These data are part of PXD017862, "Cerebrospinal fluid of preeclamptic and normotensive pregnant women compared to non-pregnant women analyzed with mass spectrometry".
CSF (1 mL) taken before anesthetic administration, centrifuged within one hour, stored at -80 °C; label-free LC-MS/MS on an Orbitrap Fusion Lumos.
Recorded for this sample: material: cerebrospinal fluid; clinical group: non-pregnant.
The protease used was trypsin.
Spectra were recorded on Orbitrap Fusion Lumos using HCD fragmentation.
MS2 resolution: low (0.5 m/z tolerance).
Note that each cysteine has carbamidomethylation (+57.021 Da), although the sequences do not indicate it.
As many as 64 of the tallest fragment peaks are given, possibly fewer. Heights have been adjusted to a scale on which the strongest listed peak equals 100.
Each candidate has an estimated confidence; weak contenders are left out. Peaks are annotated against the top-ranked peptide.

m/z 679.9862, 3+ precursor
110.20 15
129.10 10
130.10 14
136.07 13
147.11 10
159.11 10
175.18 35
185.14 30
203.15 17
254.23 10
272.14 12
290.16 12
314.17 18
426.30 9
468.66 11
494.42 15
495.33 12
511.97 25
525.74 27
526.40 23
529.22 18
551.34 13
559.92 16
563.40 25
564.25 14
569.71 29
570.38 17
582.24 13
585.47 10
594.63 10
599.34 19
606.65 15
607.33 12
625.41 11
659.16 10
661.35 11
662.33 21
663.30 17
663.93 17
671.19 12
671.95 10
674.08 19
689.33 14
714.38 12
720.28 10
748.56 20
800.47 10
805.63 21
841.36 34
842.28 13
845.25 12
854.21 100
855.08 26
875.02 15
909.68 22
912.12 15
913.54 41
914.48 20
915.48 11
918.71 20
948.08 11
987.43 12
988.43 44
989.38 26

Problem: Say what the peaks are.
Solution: y1 = 175.18; y2 = 290.16; y4 = 582.24; y7 = 841.36; y8 = 988.43; y9^2 = 563.40; y15^2 = 912.12; b8 = 800.47; b9 = 913.54; b10^2 = 525.74; b11^2 = 599.34; b16^2 = 875.02; y2-H2O = 272.14; precursor-H2O^3 = 674.08; H immonium = 110.20; Y immonium = 136.07; y7 M+1 = 842.28; b9 M+1 = 914.48; y8 M+1 = 989.38

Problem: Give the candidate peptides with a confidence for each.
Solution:
- GSAMSRPIIHFGSDYEDR (confident, 99%)

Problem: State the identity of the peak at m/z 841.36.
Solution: Peak m/z 841.36 -> y7: the last 7 residues (GSDYEDR), charge 1+.